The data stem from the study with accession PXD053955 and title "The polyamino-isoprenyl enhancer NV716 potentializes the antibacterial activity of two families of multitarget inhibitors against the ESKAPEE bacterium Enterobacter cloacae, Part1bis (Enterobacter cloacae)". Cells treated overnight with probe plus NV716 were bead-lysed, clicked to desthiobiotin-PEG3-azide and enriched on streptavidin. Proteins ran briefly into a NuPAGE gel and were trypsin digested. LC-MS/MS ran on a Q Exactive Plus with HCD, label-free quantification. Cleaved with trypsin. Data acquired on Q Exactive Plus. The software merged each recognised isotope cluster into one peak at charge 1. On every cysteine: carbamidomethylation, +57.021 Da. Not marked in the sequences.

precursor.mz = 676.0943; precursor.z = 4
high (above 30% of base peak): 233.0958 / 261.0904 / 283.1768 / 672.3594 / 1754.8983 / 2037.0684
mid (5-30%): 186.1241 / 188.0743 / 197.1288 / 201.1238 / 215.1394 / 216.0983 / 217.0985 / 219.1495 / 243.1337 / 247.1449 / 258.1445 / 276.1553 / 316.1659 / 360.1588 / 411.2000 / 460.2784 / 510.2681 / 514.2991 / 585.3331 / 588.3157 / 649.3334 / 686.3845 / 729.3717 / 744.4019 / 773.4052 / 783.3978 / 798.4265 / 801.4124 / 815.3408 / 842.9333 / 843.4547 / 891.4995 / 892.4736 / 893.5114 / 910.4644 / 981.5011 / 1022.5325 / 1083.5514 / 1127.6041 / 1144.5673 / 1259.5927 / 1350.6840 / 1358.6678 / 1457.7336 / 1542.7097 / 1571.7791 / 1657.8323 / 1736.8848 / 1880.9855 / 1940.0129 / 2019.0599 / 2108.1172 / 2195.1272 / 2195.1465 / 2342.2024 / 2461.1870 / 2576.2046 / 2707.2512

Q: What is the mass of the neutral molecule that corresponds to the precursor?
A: 2700.348 Da, obtained as 4 × (m/z − 1.00728).

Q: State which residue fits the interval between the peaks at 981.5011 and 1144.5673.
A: The interval measures 163.0662 and matches tyrosine (Y), residue mass 163.0633.

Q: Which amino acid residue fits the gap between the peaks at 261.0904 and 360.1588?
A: Observed difference: 99.0684. Matching residue: valine (V). Residue mass: 99.0684.

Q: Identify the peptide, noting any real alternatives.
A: MEVFSAPGKPTVVVDYAHTPDALEK (99%)

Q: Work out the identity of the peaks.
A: 186.1241 = internal GK, 201.1238 = internal TV, 215.1394 = internal LE-CO, 219.1495 = internal VF-CO, 233.0958 = a(2), 243.1337 = internal LE, 247.1449 = internal VF, 258.1445 = y(2)-H2O, 261.0904 = b(2), 276.1553 = y(2), 283.1768 = internal PGK, 360.1588 = b(3), 460.2784 = y(4), 672.3594 = y(6), 729.3717 = y(13)²⁺, 773.4052 = y(7), 910.4644 = y(8), 981.5011 = y(9), 1144.5673 = y(10), 1259.5927 = y(11), 1358.6678 = y(12), 1457.7336 = y(13), 1657.8323 = y(15), 1736.8848 = y(16)-H2O, 1754.8983 = y(16), 1940.0129 = y(18), 2019.0599 = y(19)-H2O, 2037.0684 = y(19), 2108.1172 = y(20), 2195.1272 = y(21), 2342.2024 = y(22)

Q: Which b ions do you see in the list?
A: b2 and b3.

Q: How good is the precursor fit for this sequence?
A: The m/z calculates to 676.0940, so the error is +0.4 ppm.

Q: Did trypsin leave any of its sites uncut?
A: Zero.